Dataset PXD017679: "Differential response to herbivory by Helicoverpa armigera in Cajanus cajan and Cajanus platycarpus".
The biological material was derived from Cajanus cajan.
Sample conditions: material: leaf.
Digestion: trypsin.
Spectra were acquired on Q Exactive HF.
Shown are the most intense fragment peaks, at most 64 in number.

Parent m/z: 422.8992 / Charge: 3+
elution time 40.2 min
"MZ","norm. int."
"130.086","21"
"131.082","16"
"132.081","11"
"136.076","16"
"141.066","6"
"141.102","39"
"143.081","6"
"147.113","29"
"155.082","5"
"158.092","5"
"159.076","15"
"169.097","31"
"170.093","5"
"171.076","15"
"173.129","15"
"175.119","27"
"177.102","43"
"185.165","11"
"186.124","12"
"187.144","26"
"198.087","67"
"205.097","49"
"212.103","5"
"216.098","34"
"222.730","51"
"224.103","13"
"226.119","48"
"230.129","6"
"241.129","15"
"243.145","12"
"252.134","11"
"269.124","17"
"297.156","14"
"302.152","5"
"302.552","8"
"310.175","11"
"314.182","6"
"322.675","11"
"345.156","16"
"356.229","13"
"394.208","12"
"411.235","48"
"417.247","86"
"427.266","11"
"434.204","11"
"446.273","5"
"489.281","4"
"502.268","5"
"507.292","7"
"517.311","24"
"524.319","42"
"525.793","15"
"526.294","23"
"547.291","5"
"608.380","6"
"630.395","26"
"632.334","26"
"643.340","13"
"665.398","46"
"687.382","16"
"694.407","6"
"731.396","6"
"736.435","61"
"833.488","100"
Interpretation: FGASAPAGK[Carbamidomethyl]IYK (confidence 0.70)
Precursor neutral mass: 1265.676 Da
Annotated peaks: 130.086 = y1-NH3, 136.076 = immonium Y, 147.113 = y1, 177.102 = a2, 198.087 = internal GAS-H2O, 205.097 = b2, 216.098 = internal GAS, 226.119 = internal PAG, 297.156 = internal APAG, 310.175 = y2, 314.182 = internal AGK[Carbamidomethyl], 345.156 = b4-H2O, 356.229 = internal GK[Carbamidomethyl]I, 411.235 = internal PAGK[Carbamidomethyl], 417.247 = y7²⁺, 427.266 = internal AGK[Carbamidomethyl]I, 434.204 = b5, 524.319 = internal PAGK[Carbamidomethyl]I, 608.380 = y4, 665.398 = y5, 687.382 = internal PAGK[Carbamidomethyl]IY, 736.435 = y6, 833.488 = y7